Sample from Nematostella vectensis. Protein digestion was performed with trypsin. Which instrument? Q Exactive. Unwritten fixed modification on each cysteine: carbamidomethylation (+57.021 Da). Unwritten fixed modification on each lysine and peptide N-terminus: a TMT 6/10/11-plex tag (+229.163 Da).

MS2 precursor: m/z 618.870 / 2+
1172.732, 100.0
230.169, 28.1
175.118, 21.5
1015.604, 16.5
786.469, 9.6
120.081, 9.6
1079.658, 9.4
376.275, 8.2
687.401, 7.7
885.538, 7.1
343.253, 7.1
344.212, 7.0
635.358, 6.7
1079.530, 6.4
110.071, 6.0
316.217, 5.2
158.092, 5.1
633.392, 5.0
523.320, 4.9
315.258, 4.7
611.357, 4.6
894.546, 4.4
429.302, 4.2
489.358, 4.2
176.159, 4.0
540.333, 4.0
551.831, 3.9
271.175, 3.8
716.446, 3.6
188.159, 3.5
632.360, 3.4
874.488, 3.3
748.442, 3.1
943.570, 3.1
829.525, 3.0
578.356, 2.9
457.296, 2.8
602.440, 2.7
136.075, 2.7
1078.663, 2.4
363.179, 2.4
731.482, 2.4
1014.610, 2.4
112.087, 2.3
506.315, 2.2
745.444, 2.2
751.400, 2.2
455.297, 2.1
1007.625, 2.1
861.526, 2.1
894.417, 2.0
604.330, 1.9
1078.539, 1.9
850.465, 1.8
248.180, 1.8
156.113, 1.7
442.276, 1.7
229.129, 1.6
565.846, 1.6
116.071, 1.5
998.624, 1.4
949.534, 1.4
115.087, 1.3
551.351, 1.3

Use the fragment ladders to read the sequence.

The precursor at m/z 618.870 with charge 2+ has a neutral mass of 1235.725 Da.

Stepping through the b ions from the N-terminus, beginning from a proton (1.007):
b1 344.212: +343.205 = N with the terminal +229.16
b2 457.296: +113.084 = L/I
b3 604.330: +147.034 = M(+15.99)
b4 751.400: +147.070 = F
b5 850.465: +99.065 = V
b6 949.534: +99.069 = V
Gap from the last b ion to MH+ - H2O: 269.19 = possibly L/I + R (order not shown)

Reading, N- to C-terminus: NLM(+15.99)FVV[gap 269.19] (unresolved stretches are given as masses). L stands for leucine or isoleucine, which have the same mass.

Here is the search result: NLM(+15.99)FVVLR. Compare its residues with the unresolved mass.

LR accounts for the 269.19 gap (calc. 269.185).
Whole peptide: calculated 1235.726 Da, measured 1235.725.

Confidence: 0.99
Fragment matches: 175.118 -> y1 +R; 344.212 -> b1 +N; 457.296 -> b2 +L; 604.330 -> b3 +M(+15.99); 751.400 -> b4 +F; 850.465 -> b5 +V; 949.534 -> b6 +V; 158.092 -> y1-NH3; 271.175 -> y2-NH3; 716.446 -> y6-CH4SO; 829.525 -> y7-CH4SO; 540.333 -> b3-CH4SO; 687.401 -> b4-CH4SO; 786.469 -> b5-CH4SO; 885.538 -> b6-CH4SO; 998.624 -> b7-CH4SO; 316.217 -> a1; 429.302 -> a2; 112.087 -> immonium R-NH3; 120.081 -> immonium F; 230.169 -> intact tag